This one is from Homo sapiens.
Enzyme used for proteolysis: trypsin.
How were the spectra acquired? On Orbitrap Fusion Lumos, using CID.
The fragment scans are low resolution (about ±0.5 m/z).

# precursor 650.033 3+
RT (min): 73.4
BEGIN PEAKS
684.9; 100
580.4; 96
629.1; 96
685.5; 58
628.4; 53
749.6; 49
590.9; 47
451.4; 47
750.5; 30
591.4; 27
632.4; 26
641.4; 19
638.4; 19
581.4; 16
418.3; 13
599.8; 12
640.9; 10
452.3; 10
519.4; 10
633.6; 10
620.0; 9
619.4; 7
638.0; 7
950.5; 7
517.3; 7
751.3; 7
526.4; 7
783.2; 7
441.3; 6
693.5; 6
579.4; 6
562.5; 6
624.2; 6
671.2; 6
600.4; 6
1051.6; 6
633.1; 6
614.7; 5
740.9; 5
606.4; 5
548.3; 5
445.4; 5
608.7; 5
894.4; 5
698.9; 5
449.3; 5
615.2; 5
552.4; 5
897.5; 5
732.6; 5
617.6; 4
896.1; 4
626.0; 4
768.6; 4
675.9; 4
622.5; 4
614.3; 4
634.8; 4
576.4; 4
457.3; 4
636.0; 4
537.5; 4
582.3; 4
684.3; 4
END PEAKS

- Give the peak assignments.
  y1 +K(tmtpro): 451.4
y2 +E: 580.4
y5 +FGI: 897.5
b3 +(tmtpro)-TTD: 622.5
b6 +VTQ: 950.5
b7 +T: 1051.6
b8++ +F: 599.8
b9++ +G: 628.4
b10++ +I: 684.9
b11++ +E: 749.6
b8-H2O++: 590.9
y1 isotope: 452.3
y2 isotope: 581.4

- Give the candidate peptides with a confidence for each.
  (tmtpro)-TTDVTQTFGIEK(tmtpro)
Probability correct: 99%